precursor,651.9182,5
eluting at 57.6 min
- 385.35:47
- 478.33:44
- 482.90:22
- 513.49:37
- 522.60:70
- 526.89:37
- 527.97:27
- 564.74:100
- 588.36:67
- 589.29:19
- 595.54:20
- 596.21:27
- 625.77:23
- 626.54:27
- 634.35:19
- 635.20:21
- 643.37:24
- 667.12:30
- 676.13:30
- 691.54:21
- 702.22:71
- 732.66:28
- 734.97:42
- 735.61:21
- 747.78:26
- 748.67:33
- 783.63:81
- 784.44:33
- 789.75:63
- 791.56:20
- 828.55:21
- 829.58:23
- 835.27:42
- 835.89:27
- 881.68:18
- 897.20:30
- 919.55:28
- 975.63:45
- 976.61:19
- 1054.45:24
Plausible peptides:
1. SLRPHHDASTFTINIALNNVGEDFQGGGC(cam)K: 0.90
Formula: C139H215N43O46S | Explained intensity: 36% | Backbone bonds with an ion: 10 of 29 | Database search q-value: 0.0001 | Source protein: Procollagen-lysine,2-oxoglutarate 5-dioxygenase 2 (Plod2, Q811A3) | Protein's organism: Rattus norvegicus
Peaks accounted for: y5 478.33 | y6-H2O or b16^3 588.36 | y12^2 634.35 | b12^2 676.13 | y13^2 691.54 | b13^2 732.66 | b20^3 734.97 | y15^2 783.63 | b14^2 789.75 | b23^3 835.27 | b16^2 881.68 | y17^2 897.20 | y10 1054.45

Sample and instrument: This sample is of Rattus norvegicus origin. Sample details: material: neonatal rat cardiomyocytes, membrane protein fraction. Protein cleavage by trypsin. The mass spectrometer was Orbitrap Fusion Lumos. Fragments were measured at unit resolution, so match them within 0.5 m/z.